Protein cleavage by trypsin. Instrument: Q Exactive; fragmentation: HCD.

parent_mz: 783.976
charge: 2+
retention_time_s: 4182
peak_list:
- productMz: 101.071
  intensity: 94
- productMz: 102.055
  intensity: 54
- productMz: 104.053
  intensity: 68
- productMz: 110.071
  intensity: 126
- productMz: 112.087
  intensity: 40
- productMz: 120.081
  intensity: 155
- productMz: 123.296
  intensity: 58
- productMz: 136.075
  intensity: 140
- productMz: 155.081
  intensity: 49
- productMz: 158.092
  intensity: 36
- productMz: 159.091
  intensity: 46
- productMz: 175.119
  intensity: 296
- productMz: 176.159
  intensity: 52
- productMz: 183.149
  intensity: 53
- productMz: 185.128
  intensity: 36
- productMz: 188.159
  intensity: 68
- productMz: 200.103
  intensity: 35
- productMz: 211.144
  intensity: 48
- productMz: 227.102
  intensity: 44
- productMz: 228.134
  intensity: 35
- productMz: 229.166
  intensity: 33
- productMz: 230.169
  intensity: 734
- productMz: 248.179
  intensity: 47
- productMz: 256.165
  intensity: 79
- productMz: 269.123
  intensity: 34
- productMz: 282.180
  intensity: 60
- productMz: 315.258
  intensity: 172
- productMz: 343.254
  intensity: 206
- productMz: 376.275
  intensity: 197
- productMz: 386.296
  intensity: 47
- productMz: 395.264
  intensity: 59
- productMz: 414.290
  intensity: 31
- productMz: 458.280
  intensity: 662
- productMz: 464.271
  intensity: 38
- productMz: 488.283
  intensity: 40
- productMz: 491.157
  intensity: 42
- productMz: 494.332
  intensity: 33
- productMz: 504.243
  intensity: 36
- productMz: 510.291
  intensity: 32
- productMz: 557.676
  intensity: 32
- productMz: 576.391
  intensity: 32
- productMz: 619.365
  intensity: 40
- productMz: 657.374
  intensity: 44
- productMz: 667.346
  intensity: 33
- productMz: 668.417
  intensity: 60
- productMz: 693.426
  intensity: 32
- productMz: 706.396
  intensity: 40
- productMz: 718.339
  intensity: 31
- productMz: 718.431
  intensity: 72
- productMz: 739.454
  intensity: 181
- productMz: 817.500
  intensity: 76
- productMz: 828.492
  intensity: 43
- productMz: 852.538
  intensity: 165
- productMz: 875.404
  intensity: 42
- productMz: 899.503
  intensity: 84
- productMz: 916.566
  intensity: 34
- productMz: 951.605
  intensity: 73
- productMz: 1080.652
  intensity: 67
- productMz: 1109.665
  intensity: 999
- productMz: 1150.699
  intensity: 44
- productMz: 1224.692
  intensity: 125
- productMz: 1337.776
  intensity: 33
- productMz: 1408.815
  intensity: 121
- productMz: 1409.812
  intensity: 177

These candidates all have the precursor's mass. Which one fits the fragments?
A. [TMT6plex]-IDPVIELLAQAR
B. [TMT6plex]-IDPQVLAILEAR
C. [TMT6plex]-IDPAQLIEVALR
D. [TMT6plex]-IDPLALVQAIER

Best fit: D

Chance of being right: 99%
Fragment matches: 101.07 -> immonium Q, 102.06 -> immonium E, 112.09 -> immonium R-NH3, 158.09 -> y1-NH3, 175.12 -> y1, 183.15 -> internal PL-CO, 185.13 -> internal LA, 200.10 -> internal QA, 211.14 -> internal PL, 228.13 -> internal VQ, 230.17 -> tag ion, 282.18 -> internal PLA, 315.26 -> a1, 343.25 -> b1, 395.26 -> internal PLAL, 458.28 -> b2, 488.28 -> y4, 494.33 -> internal PLALV, 668.42 -> b4, 739.45 -> b5, 828.49 -> y7, 852.54 -> b6, 951.61 -> b7, 1109.67 -> y10, 1150.70 -> b9, 1224.69 -> y11